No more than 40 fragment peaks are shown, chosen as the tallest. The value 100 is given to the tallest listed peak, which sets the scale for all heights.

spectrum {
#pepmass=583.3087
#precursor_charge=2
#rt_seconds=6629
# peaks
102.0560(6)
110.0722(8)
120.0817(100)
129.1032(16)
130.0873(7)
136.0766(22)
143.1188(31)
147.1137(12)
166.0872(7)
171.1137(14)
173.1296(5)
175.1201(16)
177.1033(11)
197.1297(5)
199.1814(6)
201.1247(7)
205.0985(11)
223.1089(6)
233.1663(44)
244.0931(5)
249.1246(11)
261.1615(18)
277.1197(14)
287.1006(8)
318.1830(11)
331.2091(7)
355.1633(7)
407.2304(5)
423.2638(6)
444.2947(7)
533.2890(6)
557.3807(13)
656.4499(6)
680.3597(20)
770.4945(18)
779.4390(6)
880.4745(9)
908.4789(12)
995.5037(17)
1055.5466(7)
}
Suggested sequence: AVDSIFQMVR [almost certain]
Molecular formula: C51H84N14O15S
Monoisotopic mass: 1164.5961 Da
Precursor mass error: +5.8 ppm
Share of listed intensity explained: 54%
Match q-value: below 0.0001
Source protein: Obg-like ATPase 1 (YBN5, A0A1D8PDE8)
Protein positions: 116-125
Measured neutral mass: 1164.603 Da
Order taken from the database: A1-V2, S4-I5, Q7-V9
Ion assignments: imm. F at 120.0817, a2 at 143.1188, b2 at 171.1137, SI-CO internal at 173.1296, y1 at 175.1201, SI internal at 201.1247, IF-CO internal at 233.1663, IF internal at 261.1615, b4-H2O at 355.1633, y4 at 533.2890, y5 at 680.3597, y7 at 880.4745, y8 at 995.5037

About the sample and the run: Sampled organism(s): Candida albicans. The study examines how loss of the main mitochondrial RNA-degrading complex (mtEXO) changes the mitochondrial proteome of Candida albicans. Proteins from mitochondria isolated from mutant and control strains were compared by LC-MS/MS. Isolated mitochondria; filter-aided sample preparation with trypsin digestion on 30 kDa spin filters; LC-MS/MS on an LTQ Orbitrap Elite. The sample: material: isolated mitochondria; extract: FASP trypsin digest. Cleaved with trypsin. Fragmentation by HCD; spectra measured on LTQ Orbitrap Elite.